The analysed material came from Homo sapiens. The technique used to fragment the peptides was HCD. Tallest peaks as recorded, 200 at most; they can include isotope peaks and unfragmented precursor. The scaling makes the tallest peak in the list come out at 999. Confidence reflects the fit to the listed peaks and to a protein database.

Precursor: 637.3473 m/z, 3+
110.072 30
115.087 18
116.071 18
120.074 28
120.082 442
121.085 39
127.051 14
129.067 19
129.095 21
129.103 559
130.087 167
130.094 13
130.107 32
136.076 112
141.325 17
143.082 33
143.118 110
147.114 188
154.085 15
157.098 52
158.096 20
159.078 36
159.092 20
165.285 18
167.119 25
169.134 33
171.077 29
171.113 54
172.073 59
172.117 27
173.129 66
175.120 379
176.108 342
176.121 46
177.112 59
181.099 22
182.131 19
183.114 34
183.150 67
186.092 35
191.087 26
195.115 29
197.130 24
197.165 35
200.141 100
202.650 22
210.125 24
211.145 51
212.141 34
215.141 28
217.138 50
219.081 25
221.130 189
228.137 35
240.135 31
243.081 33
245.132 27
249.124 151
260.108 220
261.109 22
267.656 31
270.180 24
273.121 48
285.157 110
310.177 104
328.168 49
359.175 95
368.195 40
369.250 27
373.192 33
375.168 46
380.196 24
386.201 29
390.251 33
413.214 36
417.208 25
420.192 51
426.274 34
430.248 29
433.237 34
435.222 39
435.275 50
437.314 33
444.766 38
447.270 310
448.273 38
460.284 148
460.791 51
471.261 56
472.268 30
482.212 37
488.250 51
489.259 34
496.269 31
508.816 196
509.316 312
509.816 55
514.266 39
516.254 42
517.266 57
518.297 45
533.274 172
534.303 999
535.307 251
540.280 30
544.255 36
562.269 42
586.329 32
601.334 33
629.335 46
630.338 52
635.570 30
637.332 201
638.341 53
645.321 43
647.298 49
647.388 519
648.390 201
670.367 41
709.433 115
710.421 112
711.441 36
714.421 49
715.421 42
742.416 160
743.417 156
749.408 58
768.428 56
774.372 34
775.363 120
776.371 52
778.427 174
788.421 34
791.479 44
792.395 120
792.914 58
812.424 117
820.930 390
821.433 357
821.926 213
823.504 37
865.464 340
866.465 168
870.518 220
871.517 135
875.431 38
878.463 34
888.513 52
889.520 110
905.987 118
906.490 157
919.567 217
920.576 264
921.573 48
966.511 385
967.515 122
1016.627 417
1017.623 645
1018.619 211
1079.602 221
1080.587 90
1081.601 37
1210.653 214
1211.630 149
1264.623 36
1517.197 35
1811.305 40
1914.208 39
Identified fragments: 175.120 y1; 390.251 y3; 447.270 y4; 534.303 y5; 267.656 y5++; 647.388 y6; 778.427 y7; 865.464 y8; 433.237 y8++; 966.511 y9; 1079.602 y10; 1210.653 y11; 820.930 y16++; 905.987 y18++; 157.098 b2; 270.180 b3; 471.261 b6; 158.096 y1-NH3; 430.248 y4-NH3; 812.424 y16-NH3++; 129.103 a2; 228.137 internal GIG; 130.107 a2 isotope; 176.121 y1 isotope; 448.273 y4 isotope; 472.268 b6 isotope; 535.307 y5 isotope; 648.390 y6 isotope; 821.433 y16++ isotope; 866.465 y8 isotope; 906.490 y18++ isotope; 967.515 y9 isotope
Peptide matches:
1) VGIGSGTKMLTSMLSGSKR, probability 99%
PTMs: none | Elemental formula: C79H144N24O26S2 | Mass error: +4.0 ppm | Observed mass: 1909.020 Da | Residues whose order the peaks leave open: G4-G6, T7-K8, S17-K18
Looks chimeric with: FTGNIMQVPPLYSALKK (3+, m/z 636.36): 147.114 y1; 249.124 b2; 420.192 b4; 533.274 b5; 709.433 y6; 919.567 y8; 1016.627 y9